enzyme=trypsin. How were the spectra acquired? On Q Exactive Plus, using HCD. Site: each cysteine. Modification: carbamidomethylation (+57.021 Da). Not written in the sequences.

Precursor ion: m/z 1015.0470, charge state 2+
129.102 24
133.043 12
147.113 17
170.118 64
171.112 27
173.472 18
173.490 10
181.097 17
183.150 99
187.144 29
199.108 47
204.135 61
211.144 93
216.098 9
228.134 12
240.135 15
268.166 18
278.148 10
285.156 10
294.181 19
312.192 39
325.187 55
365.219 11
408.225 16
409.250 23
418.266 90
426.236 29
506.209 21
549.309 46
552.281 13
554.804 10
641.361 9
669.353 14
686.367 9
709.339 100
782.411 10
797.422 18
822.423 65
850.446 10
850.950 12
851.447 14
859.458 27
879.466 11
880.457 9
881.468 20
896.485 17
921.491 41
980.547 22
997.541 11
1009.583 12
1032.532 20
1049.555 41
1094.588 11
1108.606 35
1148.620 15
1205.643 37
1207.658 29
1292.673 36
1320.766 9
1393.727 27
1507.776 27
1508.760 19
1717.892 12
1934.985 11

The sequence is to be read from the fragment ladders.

With a charge of 2+, the precursor at m/z 1015.0470 amounts to 2028.079 Da as a neutral molecule.

Reading the y ions from the C-terminus, with water plus a proton (19.018) as the start:
y1 147.113: +128.095 = K
y2 204.135: +57.022 = G
y(n) 418.266: +214.131 = tentatively L/I + T, order unknown
y(n) 549.309: +131.043 = M
y(n) 709.339: +160.030 = C(+57.02)
y(n) 822.423: +113.084 = L/I
y(n) 921.491: +99.068 = V
y(n) 1049.555: +128.064 = Q
y(n) 1148.620: +99.065 = V
y(n) 1205.643: +57.023 = G
y(n) 1292.673: +87.030 = S
y(n) 1393.727: +101.054 = T
y(n) 1507.776: +114.049 = N
How far from the last y ion to MH+? 521.31 = a gap (residues unknown)

b ladder from the N-terminus, baseline proton = 1.007:
b2 211.144: +210.137 = tentatively L/I + P, order unknown
b3 312.192: +101.048 = T
b4 409.250: +97.058 = P
b(n) 881.468: +472.218 = a gap (residues unknown)
b(n) 980.547: +99.079 = V
b(n) 1108.606: +128.059 = Q
b(n) 1207.658: +99.052 = V

Given the precursor mass, the b ion at 409.250 and the y ion at 1507.776 break bonds that are 113.07 apart: L/I

These singly charged ions give only part of the sequence: {210.137}TPLNTSGVQVLCM{214.131}GK. L = Leu or Ile.

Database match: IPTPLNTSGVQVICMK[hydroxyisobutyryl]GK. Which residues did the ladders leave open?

210.137 Da is IP, whose residues add up to 210.137.
214.131 Da is K[hydroxyisobutyryl], whose residues add up to 214.132.
Whole peptide: calculated 2028.075 Da, measured 2028.079.

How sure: fairly high, 90%
Peak labels: y1-H2O at 129.10 | imm. C(cam) at 133.04 | y1 at 147.11 | internal PT-CO at 171.11 | internal PT-H2O at 181.10 | a2 at 183.15 | internal PT at 199.11 | y2 at 204.14 | b2 at 211.14 | internal NT at 216.10 | internal LN at 228.13 | internal GVQ at 285.16 | b3-H2O at 294.18 | b3 at 312.19 | internal PLN at 325.19 | b4 at 409.25 | y3 at 418.27 | internal TPLN at 426.24 | internal CMK[hydroxyisobutyryl] at 506.21 | y4 at 549.31 | y5 at 709.34 | y6 at 822.42 | y15-H2O++ at 850.45 | y15-NH3++ at 850.95 | y15-NH3++ iso1 at 851.45 | y15++ at 859.46 | b9 at 881.47 | y7 at 921.49 | b10 at 980.55 | y8-NH3 at 1032.53 | y8 at 1049.56 | b11 at 1108.61 | y9 at 1148.62 | y10 at 1205.64 | b12 at 1207.66 | y11 at 1292.67 | b13 at 1320.77 | y12 at 1393.73 | y13 at 1507.78 | y15 at 1717.89